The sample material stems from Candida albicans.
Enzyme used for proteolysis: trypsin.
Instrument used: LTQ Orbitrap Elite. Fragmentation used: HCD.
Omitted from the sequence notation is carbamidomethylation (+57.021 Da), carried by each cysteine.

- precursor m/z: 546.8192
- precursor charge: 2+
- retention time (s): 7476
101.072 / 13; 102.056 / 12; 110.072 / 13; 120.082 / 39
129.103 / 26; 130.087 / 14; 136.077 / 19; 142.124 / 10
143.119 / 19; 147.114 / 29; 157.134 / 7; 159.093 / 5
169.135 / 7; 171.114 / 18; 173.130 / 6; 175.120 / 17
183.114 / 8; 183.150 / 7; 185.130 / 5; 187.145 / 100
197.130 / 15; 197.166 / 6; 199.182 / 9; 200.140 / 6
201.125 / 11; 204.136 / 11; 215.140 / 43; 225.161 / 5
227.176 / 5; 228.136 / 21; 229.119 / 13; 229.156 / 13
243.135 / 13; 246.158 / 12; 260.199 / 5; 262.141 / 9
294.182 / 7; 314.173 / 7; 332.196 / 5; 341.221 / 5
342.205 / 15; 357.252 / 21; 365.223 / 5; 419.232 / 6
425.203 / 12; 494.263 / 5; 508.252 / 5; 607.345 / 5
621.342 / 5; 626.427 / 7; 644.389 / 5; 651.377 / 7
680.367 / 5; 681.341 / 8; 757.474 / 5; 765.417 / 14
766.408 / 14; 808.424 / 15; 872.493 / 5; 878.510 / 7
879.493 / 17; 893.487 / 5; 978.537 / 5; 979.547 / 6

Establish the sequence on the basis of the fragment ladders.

The precursor at m/z 546.8192, charge 2+, has a neutral mass of 1091.624 Da.

y series, read from the C-terminus, beginning at water plus a proton (19.018):
y1 147.114: +128.096 = K
y2 294.182: +147.068 = F
y3 365.223: +71.041 = A
y4 494.263: +129.040 = E
y5 607.345: +113.082 = L/I
y7 765.417: +158.072 = perhaps A + S, or G + T (order unknown)
y8 878.510: +113.093 = L/I
y9 979.547: +101.037 = T
Taking the last y ion from MH+ leaves 113.08 = L/I

From these steps alone: LTL[gap 158.072]LEAFK. L = Leu or Ile.

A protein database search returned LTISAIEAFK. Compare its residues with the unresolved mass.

158.072 Da is SA, whose residues add up to 158.069.
Its calculated mass is 1091.623 Da, and the precursor gives 1091.624.

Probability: 0.99
Peak identities: 102.056: immonium E, 120.082: immonium F, 129.103: y1-H2O, 130.087: y1-NH3, 147.114: y1, 187.145: a2, 197.130: b2-H2O, 215.140: b2, 294.182: y2, 314.173: internal-AIE, 365.223: y3, 494.263: y4, 607.345: y5, 765.417: y7, 878.510: y8, 979.547: y9